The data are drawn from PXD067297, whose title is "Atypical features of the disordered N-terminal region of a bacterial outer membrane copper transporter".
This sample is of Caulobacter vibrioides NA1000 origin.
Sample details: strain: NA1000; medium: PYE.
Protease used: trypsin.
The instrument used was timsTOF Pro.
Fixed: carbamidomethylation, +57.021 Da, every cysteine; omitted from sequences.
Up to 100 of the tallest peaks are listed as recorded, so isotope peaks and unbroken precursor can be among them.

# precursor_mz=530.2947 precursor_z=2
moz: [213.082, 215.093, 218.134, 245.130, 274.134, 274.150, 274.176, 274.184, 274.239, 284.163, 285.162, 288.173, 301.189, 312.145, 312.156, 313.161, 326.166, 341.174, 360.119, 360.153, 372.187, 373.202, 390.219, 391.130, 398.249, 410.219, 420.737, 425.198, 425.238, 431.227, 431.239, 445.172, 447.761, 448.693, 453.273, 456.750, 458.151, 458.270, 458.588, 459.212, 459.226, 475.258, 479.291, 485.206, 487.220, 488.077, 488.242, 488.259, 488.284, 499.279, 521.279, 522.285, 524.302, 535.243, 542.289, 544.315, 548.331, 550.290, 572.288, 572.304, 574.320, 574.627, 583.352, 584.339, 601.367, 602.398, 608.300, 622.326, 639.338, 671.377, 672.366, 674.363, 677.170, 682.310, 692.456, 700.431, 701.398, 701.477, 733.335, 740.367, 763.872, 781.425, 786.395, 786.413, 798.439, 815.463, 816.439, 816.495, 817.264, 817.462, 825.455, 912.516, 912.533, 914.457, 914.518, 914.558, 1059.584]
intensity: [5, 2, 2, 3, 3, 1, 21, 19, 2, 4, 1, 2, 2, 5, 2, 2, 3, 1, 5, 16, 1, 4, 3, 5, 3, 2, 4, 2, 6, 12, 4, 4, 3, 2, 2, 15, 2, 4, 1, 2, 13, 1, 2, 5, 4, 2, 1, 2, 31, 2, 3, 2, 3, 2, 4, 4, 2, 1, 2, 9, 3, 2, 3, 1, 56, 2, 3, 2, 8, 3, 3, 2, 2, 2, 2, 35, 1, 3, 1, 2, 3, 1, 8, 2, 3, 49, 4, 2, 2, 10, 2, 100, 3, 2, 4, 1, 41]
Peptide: FPDVIVDVR
Confidence: almost certain, 99%
PTMs: none | Elemental formula: C49H78N12O14 | Mass error: -1.1 ppm | Bond coverage: 7 of 8 | Source protein: Acetylornithine aminotransferase 2 (argD2, Q9A652) | Position in protein: 328-336 | Measured neutral mass: 1058.575 Da | Order not fixed by the main ion series: V8-R9
Peak annotations: y2 = 274.184; y4 = 488.284; y5 = 601.367; y5 2+ = 301.189; y6 = 700.431; y7 = 815.463; y8 = 912.516; b2 = 245.130; b3 = 360.153; b4 = 459.226; b5 = 572.304; b6 = 671.377; b7 = 786.395; y3-NH3 = 372.187; y5-H2O = 583.352; y5-NH3 = 584.339; y7-NH3 = 798.439; y8-H2O 2+ = 447.761; a4 = 431.227; a5 = 544.315; precursor = 1059.584; internal PDV = 312.156; internal PDVI = 425.238; internal PDVIVD = 639.338